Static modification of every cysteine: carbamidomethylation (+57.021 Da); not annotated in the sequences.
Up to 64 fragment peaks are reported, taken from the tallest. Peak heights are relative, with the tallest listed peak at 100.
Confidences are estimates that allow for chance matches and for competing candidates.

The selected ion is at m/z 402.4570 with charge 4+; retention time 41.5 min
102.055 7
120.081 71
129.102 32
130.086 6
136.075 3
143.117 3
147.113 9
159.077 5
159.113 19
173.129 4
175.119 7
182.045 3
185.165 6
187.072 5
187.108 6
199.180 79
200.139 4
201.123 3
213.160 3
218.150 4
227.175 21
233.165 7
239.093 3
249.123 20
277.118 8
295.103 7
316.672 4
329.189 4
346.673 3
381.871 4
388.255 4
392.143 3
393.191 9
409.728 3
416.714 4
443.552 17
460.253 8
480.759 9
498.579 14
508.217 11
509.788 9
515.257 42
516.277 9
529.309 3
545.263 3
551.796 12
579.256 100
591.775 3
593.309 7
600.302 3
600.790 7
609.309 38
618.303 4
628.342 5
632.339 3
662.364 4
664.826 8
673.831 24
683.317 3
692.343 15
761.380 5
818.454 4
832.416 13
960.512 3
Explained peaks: 147.113 -> y(1) +K; 632.339 -> y(5); 316.672 -> y(5)++; 761.380 -> y(6) +E; 832.416 -> y(7) +A; 416.714 -> y(7)++; 960.512 -> y(8) +K; 480.759 -> y(8)++; 516.277 -> y(9)++ +A; 551.796 -> y(10)++ +A; 609.309 -> y(11)++ +D; 673.831 -> y(12)++ +E; 498.579 -> y(13)+++ +F; 129.102 -> y(1)-H2O; 130.086 -> y(1)-NH3; 600.302 -> y(11)-H2O++; 600.790 -> y(11)-NH3++; 664.826 -> y(12)-H2O++; 233.165 -> a(2); 392.143 -> FED internal; 102.055 -> imm E; 120.081 -> imm F
First choice: IFEDAAKAEERAEK
Posterior probability: 98%
Share of listed intensity explained: 38%
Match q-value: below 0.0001
Residues whose order the peaks leave open: E10-E13
Probably mixed in: LIADAM[Oxidation]R, charge 2, m/z 403.22; its peaks: 175.119 -> y(1); 227.175 -> b(2); 393.191 -> y(3); 508.217 -> y(4); 579.256 -> y(5); 692.343 -> y(6)

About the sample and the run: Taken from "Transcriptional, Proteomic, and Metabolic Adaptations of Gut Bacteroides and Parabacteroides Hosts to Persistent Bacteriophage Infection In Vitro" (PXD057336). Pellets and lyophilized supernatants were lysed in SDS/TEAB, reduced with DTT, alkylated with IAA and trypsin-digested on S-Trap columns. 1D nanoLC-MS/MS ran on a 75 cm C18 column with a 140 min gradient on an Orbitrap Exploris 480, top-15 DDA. The peptides result from digestion with trypsin. Measured on Orbitrap Exploris 480 (HCD).